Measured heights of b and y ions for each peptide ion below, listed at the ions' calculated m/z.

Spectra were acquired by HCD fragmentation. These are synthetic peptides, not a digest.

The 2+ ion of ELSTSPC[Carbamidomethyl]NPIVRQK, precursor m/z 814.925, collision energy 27
```text
243.13 ... 100 [b2]
275.17 ... 16 [y2]
330.17 ... 65 [b3]
431.21 ... 23 [b4]
431.27 ... 278 [y3]
518.25 ... 58 [b5]
530.34 ... 98 [y4]
556.31 ... 484 [y9++]
599.82 ... 226 [y10++]
650.35 ... 162 [y11++]
693.86 ... 505 [y12++]
740.48 ... 417 [y6]
741.87 ... 18 [b13++]
750.40 ... 159 [y13++]
854.52 ... 119 [y7]
889.37 ... 31 [b8]
1014.55 ... 53 [y8]
1111.60 ... 999 [y9]
1198.64 ... 236 [y10]
1299.68 ... 74 [y11]
1354.68 ... 21 [b12]
1386.72 ... 55 [y12]
```

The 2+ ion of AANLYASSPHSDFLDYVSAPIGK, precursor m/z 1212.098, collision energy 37
```text
143.08 ... 104 [b2]
147.11 ... 57 [y1]
204.13 ... 678 [y2]
257.12 ... 735 [b3]
317.22 ... 147 [y3]
370.21 ... 242 [b4]
414.27 ... 999 [y4]
485.31 ... 148 [y5]
533.27 ... 91 [b5]
550.26 ... 10 [b11++]
572.34 ... 182 [y6]
604.31 ... 41 [b6]
671.41 ... 44 [y7]
691.34 ... 13 [b7]
774.89 ... 9 [y14++]
778.37 ... 16 [b8]
795.37 ... 24 [b15++]
823.41 ... 19 [y15++]
834.47 ... 60 [y8]
876.90 ... 8 [b16++]
949.50 ... 38 [y9]
1012.48 ... 28 [b10]
1062.58 ... 10 [y10]
1099.52 ... 23 [b11]
1209.65 ... 13 [y11]
1214.54 ... 70 [b12]
1361.61 ... 29 [b13]
1411.71 ... 17 [y13]
1474.70 ... 18 [b14]
1589.72 ... 47 [b15]
1645.82 ... 21 [y15]
1752.79 ... 17 [b16]
```

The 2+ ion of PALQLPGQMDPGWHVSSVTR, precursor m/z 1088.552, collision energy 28
```text
169.10 ... 46 [b2]
175.12 ... 94 [y1]
282.18 ... 59 [b3]
410.24 ... 537 [b4]
523.32 ... 694 [b5]
549.30 ... 72 [y5]
785.43 ... 145 [y7]
827.39 ... 292 [y15++]
883.94 ... 166 [y16++]
1004.51 ... 80 [y18++]
1051.52 ... 425 [b10]
1125.58 ... 999 [y10]
1240.61 ... 93 [y11]
1653.78 ... 405 [y15]
```

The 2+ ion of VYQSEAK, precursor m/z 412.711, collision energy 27
```text
147.11 ... 87 [y1]
218.15 ... 208 [y2]
263.14 ... 185 [b2]
281.65 ... 7 [y5++]
347.19 ... 48 [y3]
363.18 ... 99 [y6++]
391.20 ... 23 [b3]
434.22 ... 355 [y4]
562.28 ... 932 [y5]
725.35 ... 999 [y6]
```

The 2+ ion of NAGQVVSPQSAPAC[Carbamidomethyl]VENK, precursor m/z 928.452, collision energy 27
```text
147.11 ... 21 [y1]
186.09 ... 281 [b2]
243.11 ... 60 [b3]
261.16 ... 89 [y2]
371.17 ... 504 [b4]
390.20 ... 107 [y3]
470.24 ... 563 [b5]
489.27 ... 80 [y4]
569.30 ... 291 [b6]
600.79 ... 63 [y11++]
644.30 ... 55 [y12++]
649.30 ... 83 [y5]
656.34 ... 186 [b7]
720.33 ... 24 [y6]
753.39 ... 9 [b8]
807.40 ... 23 [y15++]
817.39 ... 736 [y7]
835.91 ... 16 [y16++]
871.43 ... 16 [y17++]
881.45 ... 30 [b9]
888.42 ... 135 [y8]
968.48 ... 27 [b10]
975.46 ... 168 [y9]
1039.52 ... 108 [b11]
1103.52 ... 36 [y10]
1200.57 ... 999 [y11]
1207.61 ... 14 [b13]
1287.60 ... 952 [y12]
1367.64 ... 16 [b14]
1386.67 ... 513 [y13]
1466.71 ... 16 [b15]
1485.74 ... 156 [y14]
1595.75 ... 9 [b16]
```

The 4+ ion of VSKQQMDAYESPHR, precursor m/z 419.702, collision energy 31
```text
137.08 ... 91 [y3+++]
156.59 ... 36 [y2++]
175.12 ... 322 [y1]
187.11 ... 54 [b2]
205.12 ... 185 [y3++]
248.63 ... 139 [y4++]
312.18 ... 156 [y2]
313.16 ... 11 [y5++]
394.69 ... 110 [y6++]
409.23 ... 723 [y3]
430.21 ... 35 [y7++]
443.26 ... 35 [b4]
487.72 ... 21 [y8++]
496.26 ... 999 [y4]
526.24 ... 20 [y13+++]
526.25 ... 20 [b9++]
553.24 ... 16 [y9++]
571.32 ... 76 [b5]
625.31 ... 924 [y5]
745.35 ... 16 [y12++]
788.37 ... 348 [y6]
859.41 ... 130 [y7]
974.43 ... 95 [y8]
1105.47 ... 31 [y9]
```

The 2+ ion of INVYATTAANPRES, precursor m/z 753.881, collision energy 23
```text
228.13 ... 999 [b2]
327.20 ... 837 [b3]
391.19 ... 44 [y3]
473.73 ... 9 [y9++]
488.25 ... 908 [y4]
490.27 ... 205 [b4]
509.25 ... 13 [y10++]
561.30 ... 268 [b5]
590.78 ... 51 [y11++]
602.29 ... 526 [y5]
636.84 ... 23 [b12++]
640.32 ... 108 [y12++]
662.35 ... 125 [b6]
673.33 ... 728 [y6]
697.34 ... 25 [y13++]
701.36 ... 61 [b13++]
744.36 ... 598 [y7]
763.40 ... 70 [b7]
834.44 ... 122 [b8]
845.41 ... 535 [y8]
905.47 ... 117 [b9]
946.46 ... 836 [y9]
1017.50 ... 664 [y10]
1019.52 ... 132 [b10]
1116.57 ... 9 [b11]
1180.56 ... 586 [y11]
1272.67 ... 13 [b12]
1279.63 ... 174 [y12]
1393.67 ... 16 [y13]
```

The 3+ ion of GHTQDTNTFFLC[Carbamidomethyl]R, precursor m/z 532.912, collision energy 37
```text
175.12 ... 250 [y1]
195.09 ... 306 [b2]
224.62 ... 22 [y3++]
296.14 ... 88 [b3]
298.15 ... 19 [y4++]
335.15 ... 250 [y2]
424.19 ... 44 [b4]
428.18 ... 27 [b8++]
448.23 ... 515 [y3]
539.22 ... 124 [b5]
595.30 ... 999 [y4]
640.27 ... 56 [b6]
742.37 ... 319 [y5]
754.31 ... 83 [b7]
843.42 ... 96 [y6]
855.36 ... 39 [b8]
957.46 ... 34 [y7]
```